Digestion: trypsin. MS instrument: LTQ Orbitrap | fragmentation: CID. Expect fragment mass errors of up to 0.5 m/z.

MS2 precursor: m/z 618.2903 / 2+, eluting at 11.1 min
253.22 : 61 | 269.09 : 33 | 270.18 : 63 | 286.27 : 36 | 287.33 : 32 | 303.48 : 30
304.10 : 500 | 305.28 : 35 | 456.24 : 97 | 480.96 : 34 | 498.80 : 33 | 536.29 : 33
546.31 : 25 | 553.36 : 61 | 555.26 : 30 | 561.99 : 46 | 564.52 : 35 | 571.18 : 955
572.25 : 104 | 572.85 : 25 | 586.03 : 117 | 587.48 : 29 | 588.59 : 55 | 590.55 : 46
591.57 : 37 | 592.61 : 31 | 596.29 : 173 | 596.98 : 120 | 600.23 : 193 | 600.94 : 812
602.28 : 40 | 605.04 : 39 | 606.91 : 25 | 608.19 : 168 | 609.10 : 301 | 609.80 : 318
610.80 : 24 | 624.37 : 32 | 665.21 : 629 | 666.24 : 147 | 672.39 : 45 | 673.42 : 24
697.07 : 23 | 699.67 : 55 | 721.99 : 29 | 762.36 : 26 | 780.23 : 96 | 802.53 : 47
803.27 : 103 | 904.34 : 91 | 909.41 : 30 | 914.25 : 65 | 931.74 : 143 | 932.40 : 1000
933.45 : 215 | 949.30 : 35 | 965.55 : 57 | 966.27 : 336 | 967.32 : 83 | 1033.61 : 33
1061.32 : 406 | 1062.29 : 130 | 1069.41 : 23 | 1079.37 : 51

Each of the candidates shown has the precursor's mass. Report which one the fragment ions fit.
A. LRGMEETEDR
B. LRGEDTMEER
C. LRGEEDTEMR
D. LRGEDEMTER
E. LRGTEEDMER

Best fit: B
How many b and y ions does each candidate match? 6 for A, 15 for B, 8 for C, 13 for D and 7 for E.

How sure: 99%
Peak identities:
m/z 932.40: b8
m/z 571.18: b5
m/z 665.21: y5
m/z 304.10: y2
m/z 1061.32: b9
m/z 966.27: y8
m/z 609.10: prec-H2O++
m/z 933.45: b8 isotope
m/z 666.24: y5 isotope
m/z 1062.29: b9 isotope
m/z 572.25: b5 isotope
m/z 803.27: b7
m/z 456.24: b4
m/z 780.23: y6
m/z 904.34: a8
m/z 967.32: y8 isotope
m/z 914.25: b8-H2O
m/z 270.18: b2
m/z 253.22: b2-NH3
m/z 672.39: b6
m/z 949.30: y8-NH3
m/z 909.41: y7
m/z 673.42: b6 isotope